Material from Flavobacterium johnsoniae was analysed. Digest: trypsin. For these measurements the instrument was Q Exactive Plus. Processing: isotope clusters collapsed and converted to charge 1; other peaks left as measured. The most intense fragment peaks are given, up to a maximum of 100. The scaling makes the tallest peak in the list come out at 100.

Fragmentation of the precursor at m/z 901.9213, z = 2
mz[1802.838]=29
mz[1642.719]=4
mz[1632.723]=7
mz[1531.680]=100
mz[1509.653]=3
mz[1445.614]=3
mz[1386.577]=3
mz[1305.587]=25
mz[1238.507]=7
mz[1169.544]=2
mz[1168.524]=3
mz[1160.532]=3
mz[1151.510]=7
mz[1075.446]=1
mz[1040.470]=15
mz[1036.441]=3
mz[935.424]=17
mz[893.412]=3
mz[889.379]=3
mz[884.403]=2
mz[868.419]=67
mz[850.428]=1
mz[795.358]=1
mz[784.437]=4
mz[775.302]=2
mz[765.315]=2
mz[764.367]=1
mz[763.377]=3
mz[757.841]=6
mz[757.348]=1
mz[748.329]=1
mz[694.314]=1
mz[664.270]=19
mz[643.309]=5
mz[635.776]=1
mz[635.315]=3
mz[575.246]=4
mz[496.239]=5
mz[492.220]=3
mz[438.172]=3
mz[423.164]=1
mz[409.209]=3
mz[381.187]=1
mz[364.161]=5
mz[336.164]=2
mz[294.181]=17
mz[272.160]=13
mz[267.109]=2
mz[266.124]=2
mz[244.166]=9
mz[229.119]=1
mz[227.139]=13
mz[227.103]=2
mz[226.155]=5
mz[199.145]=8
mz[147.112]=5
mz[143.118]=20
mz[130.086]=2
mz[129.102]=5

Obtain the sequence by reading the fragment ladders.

Precursor m/z 901.9213, charge 2+, neutral mass 1801.828 Da.

y ions: C-terminus first, starting mass water plus a proton (19.018):
y1 147.112: +128.094 = K
y2 294.181: +147.069 = F
y3 409.209: +115.028 = D
y4 496.239: +87.030 = S
y5 643.309: +147.070 = F
y7 868.419: +225.110 = a gap that could be P + Q
y9 1040.470: +172.051 = a gap that could be D + G
y10 1168.524: +128.054 = Q
y11 1305.587: +137.063 = H
y13 1531.680: +226.093 = a gap that could be E + P
y14 1632.723: +101.043 = T
Final y -> MH+: 170.11 = L/I with the terminal +57.02

b ions: N-terminus first, starting mass one proton (1.007):
b? 272.160: +271.153 = a stretch of undetermined residues
b? 635.315: +363.155 = a stretch of undetermined residues
b? 763.377: +128.062 = Q
b? 935.424: +172.047 = a gap that could be D + G
b? 1160.532: +225.108 = a gap that could be P + Q
b? 1509.653: +349.121 = a stretch of undetermined residues
Interval from the last b ion to the full peptide (MH+ less H2O): 275.17 = a gap that could be F + K

Together the steps give [Carbamidomethyl]-LT(226.093 Da)HQ(172.047 Da)(225.108 Da)FSDFK, with each open stretch written as its mass. Each L may be isoleucine.

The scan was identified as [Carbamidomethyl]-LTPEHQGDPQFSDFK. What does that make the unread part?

PE weighs 226.095, for the gap of 226.093.
GD weighs 172.048, for the gap of 172.047.
PQ weighs 225.111, for the gap of 225.108.
Total: 1801.827 Da calculated, 1801.828 Da from the precursor.

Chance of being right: 85%
Peak annotations:
129.102 y1-18
130.086 y1-17
143.118 a1
147.112 y1
227.103 internal PE
244.166 a2
266.124 internal HQ
267.109 internal EH
272.160 b2
294.181 y2
364.161 internal PEH
409.209 y3
438.172 internal HQGD
492.220 internal PEHQ
496.239 y4
575.246 internal PQFSD
635.315 b5
643.309 y5
664.270 internal PEHQGD
757.348 y13-18^2
763.377 b6
868.419 y7
893.412 precursor-17^2
935.424 b8
1040.470 y9
1151.510 y10-17
1160.532 b10
1168.524 y10
1305.587 y11
1509.653 b13
1531.680 y13
1632.723 y14
1802.838 precursor